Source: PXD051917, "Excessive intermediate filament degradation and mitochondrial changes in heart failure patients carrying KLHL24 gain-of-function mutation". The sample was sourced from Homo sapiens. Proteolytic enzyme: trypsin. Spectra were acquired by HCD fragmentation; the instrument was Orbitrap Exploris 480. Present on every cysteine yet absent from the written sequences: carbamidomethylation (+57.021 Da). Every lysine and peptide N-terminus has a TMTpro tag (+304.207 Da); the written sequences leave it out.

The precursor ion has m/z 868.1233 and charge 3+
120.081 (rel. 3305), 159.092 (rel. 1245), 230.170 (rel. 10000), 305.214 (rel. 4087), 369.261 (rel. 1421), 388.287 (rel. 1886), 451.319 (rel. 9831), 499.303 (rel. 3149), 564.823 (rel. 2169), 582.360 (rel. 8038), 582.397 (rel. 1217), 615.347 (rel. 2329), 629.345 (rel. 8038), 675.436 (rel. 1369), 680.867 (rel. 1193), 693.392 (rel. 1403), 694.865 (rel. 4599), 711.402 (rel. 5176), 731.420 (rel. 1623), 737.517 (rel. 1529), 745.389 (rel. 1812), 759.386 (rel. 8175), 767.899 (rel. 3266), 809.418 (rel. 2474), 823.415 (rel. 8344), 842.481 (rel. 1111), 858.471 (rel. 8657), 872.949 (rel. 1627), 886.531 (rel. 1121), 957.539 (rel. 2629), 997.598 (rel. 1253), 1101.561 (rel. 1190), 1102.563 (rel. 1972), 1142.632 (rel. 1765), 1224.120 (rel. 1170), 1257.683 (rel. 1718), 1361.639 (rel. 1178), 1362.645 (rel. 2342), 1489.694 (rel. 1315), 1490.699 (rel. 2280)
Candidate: KMEMEMEQVFEMK [very strong, 99%]
Modified residues: only the fixed ones; Theoretical neutral mass: 2601.3496 Da; Explained intensity: 66%; Cleavages seen: 11 of 12; Source protein: Septin-7 (SEPTIN7, Q16181); Protein's organism: Homo sapiens; Precursor neutral mass: 2601.348 Da
Ion assignments:
120.081 (rel. 3305) <F immonium>, 159.092 (rel. 1245) <unknown>, 230.170 (rel. 10000) <unknown>, 305.214 (rel. 4087) <intact tag>, 369.261 (rel. 1421) <b(1)++>, 388.287 (rel. 1886) <unknown>, 451.319 (rel. 9831) <y(1)>, 499.303 (rel. 3149) <b(3)++>, 564.823 (rel. 2169) <b(4)++>, 582.360 (rel. 8038) <y(2)>, 582.397 (rel. 1217) <unknown>, 615.347 (rel. 2329) <unknown>, 629.345 (rel. 8038) <b(5)++>, 675.436 (rel. 1369) <unknown>, 680.867 (rel. 1193) <unknown>, 693.392 (rel. 1403) <y(3)-H2O>, 694.865 (rel. 4599) <b(6)++>, 711.402 (rel. 5176) <y(3)>, 731.420 (rel. 1623) <unknown>, 737.517 (rel. 1529) <b(1)>, 745.389 (rel. 1812) <unknown>, 759.386 (rel. 8175) <b(7)++>, 767.899 (rel. 3266) <unknown>, 809.418 (rel. 2474) <unknown>, 823.415 (rel. 8344) <b(8)++>, 842.481 (rel. 1111) <unknown>, 858.471 (rel. 8657) <y(4)>, 872.949 (rel. 1627) <b(9)++>, 886.531 (rel. 1121) <unknown>, 957.539 (rel. 2629) <y(5)>, 997.598 (rel. 1253) <b(3)>, 1101.561 (rel. 1190) <unknown>, 1102.563 (rel. 1972) <unknown>, 1142.632 (rel. 1765) <unknown>, 1224.120 (rel. 1170) <unknown>, 1257.683 (rel. 1718) <b(5)>, 1361.639 (rel. 1178) <unknown>, 1362.645 (rel. 2342) <unknown>, 1489.694 (rel. 1315) <unknown>, 1490.699 (rel. 2280) <unknown>